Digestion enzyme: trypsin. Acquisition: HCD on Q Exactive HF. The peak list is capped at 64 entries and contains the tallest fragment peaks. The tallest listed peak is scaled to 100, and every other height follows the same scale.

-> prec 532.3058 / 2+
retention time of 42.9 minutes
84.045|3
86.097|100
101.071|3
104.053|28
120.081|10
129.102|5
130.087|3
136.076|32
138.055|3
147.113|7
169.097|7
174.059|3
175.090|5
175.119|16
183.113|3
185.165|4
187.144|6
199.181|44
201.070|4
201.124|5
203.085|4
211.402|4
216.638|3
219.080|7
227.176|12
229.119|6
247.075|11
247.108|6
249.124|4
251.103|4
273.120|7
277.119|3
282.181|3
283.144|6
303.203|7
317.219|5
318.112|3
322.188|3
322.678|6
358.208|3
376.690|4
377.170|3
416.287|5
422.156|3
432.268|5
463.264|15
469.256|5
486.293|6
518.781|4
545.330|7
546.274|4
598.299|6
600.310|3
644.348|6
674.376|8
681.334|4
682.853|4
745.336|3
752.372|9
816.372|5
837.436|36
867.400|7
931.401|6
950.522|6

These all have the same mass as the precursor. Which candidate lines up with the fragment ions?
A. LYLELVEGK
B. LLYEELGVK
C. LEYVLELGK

Candidate B, LLYEELGVK. Matched b and y fragment ions: 4 for A, 8 for B and 3 for C.

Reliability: 99%
Labelled peaks: imm. E-18 at 84.045 | imm. L/I at 86.097 | y(1)-18 at 129.102 | y(1)-17 at 130.087 | imm. Y at 136.076 | y(1) at 147.113 | a(2) at 199.181 | b(2) at 227.176 | y(3) at 303.203 | y(4) at 416.287 | internal-YEE at 422.156 | y(5) at 545.330 | y(6) at 674.376 | y(7) at 837.436 | y(8) at 950.522